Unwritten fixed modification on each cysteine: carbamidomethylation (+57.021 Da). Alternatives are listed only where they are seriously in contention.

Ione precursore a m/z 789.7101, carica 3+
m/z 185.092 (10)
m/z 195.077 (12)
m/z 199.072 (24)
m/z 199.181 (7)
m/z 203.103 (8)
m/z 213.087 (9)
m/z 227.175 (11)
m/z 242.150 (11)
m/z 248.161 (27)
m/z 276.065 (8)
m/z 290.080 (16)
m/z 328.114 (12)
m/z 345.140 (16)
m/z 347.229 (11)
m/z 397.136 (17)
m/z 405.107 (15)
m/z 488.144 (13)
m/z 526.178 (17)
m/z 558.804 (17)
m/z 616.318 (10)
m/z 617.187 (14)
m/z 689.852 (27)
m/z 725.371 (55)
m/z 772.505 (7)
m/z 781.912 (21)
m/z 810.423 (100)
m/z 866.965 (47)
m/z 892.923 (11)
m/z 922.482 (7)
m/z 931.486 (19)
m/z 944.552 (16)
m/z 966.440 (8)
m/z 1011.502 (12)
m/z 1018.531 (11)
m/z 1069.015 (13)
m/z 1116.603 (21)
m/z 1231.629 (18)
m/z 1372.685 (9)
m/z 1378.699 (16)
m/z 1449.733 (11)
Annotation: y2 +TK = 248.16; y3 +V = 347.23; y7 = 772.51; y9 +GD = 944.55; y11 +GD = 1116.60; y11²⁺ = 558.80; y12 +D = 1231.63; y12²⁺ = 616.32; y13 +F = 1378.70; y13²⁺ = 689.85; y14 +A = 1449.73; y14²⁺ = 725.37; y15²⁺ +L = 781.91; y16²⁺ +G = 810.42; y17²⁺ +L = 866.97; y18²⁺ +E = 931.49; y19²⁺ +C = 1011.50; y20²⁺ +D = 1069.02; y18-H2O²⁺ = 922.48; b2-H2O = 213.09; b3-H2O = 328.11; b4-H2O = 488.14; b5-H2O = 617.19; a2 = 203.10; internal-GLA = 242.15; internal-DC = 276.07; internal-CE = 290.08; internal-DCE = 405.11
Proposed peptide: ETDCELGLAFDGDGDRLGVVTK [secure]
Modifications: only the fixed ones
Chemical formula: C99H159N27O38S
Calculated mass: 2366.1060 Da
Explained intensity: 78%
Backbone bonds with an ion: 14 of 21
Measured neutral mass: 2366.108 Da

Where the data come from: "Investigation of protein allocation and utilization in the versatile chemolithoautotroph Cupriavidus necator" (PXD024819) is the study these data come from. Taxonomy: Cupriavidus necator H16. Conditions of this sample: strain: H16 (DSM 428); genome: GCA_000009285.2; material: whole cells; setting: chemostat steady state; medium: minimal medium, ammonium limitation (fructose carbon source); dilution rate: 0.25 per hour. Proteolytic enzyme: trypsin. Precursors were fragmented using HCD; instrument: Q Exactive HF.